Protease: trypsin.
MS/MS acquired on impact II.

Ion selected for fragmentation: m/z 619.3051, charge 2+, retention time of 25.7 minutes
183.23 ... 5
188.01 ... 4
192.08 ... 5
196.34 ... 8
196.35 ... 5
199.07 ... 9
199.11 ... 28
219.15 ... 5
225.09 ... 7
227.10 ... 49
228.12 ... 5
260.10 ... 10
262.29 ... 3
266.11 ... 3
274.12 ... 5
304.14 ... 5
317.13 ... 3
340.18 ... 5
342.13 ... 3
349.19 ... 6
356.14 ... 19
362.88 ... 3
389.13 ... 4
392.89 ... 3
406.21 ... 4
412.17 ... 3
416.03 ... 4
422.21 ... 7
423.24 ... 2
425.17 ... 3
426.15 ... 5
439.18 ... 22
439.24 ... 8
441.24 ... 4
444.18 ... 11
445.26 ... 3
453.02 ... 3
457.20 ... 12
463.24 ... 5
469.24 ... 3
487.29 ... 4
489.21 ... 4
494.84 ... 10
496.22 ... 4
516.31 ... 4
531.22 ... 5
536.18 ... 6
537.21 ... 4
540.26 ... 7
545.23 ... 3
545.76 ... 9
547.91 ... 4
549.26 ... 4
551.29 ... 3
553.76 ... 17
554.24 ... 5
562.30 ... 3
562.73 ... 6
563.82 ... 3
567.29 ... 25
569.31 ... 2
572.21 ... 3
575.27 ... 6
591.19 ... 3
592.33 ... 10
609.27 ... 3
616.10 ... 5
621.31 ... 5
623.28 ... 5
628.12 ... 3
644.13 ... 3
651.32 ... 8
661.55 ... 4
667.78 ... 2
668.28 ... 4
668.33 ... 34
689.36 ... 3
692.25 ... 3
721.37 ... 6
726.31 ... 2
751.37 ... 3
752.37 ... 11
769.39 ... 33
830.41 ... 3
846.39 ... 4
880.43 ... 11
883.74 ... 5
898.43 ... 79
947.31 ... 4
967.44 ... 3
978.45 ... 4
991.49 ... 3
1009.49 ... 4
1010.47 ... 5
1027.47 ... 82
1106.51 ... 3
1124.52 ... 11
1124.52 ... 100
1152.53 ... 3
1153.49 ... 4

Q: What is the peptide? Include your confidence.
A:
  LPEETTQTYR 99%

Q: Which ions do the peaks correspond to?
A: b3 340.18, y9-H2O²⁺ 553.76, y4 567.29, y5-NH3 651.32, y5 668.33, y6-H2O 751.37, y6-NH3 752.37, y6 769.39, y7-H2O 880.43, y7 898.43, y8 1027.47, y9-H2O 1106.51, y9 1124.52

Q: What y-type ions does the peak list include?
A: y4, y5, y6, y7, y8 and y9.

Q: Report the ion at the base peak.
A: The peak at m/z 1124.52 comes from y9, that is, the last 9 residues (PEETTQTYR), charge 1+.

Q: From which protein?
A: Aldehyde oxidase 1 (Aox1, Q9Z0U5), residues 325 to 334.

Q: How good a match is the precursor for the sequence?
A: The m/z calculates to 619.3066, so the error is -2.4 ppm.